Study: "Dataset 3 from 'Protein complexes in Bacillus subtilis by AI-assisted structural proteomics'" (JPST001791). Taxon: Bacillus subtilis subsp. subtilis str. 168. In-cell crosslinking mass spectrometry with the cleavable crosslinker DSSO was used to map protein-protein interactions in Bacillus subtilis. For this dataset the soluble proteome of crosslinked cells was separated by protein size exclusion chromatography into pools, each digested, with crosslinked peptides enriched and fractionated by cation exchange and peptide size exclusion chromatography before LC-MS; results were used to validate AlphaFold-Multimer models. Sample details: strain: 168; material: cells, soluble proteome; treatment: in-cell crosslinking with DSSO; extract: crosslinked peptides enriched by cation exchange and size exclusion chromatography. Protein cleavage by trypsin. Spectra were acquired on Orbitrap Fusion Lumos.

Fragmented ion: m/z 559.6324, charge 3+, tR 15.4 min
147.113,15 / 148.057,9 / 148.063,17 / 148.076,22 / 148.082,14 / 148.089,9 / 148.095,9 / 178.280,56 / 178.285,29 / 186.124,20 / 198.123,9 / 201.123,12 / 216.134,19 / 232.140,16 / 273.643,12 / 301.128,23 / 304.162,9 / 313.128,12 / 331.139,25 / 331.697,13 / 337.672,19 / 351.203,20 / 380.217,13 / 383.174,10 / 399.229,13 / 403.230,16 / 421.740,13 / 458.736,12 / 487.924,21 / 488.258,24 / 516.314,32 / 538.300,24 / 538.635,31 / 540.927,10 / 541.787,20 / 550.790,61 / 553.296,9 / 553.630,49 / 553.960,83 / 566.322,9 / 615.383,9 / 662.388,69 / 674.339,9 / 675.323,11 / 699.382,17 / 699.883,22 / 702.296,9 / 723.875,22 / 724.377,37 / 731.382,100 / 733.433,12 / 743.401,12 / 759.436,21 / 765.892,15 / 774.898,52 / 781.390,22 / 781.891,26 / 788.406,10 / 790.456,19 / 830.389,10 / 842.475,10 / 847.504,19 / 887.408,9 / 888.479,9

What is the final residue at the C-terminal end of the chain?
K = lysine.

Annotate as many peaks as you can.
147.113 y1, 198.123 b2-18, 216.134 b2, 331.697 y6^2, 351.203 y3, 487.924 y13^3, 488.258 y13^3 13C, 538.300 precursor-64^3, 538.635 precursor-64^3 13C, 553.630 precursor-18^3, 553.960 precursor-17^3, 662.388 y6, 674.339 y12-17^2, 699.382 y13-64^2, 699.883 y13-64^2 13C, 731.382 y13^2, 765.892 b14^2, 774.898 y14^2, 830.389 b7, 847.504 y8, 887.408 b8

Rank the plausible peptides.
KSPM(ox)SPWGKPTLGFK, 0.98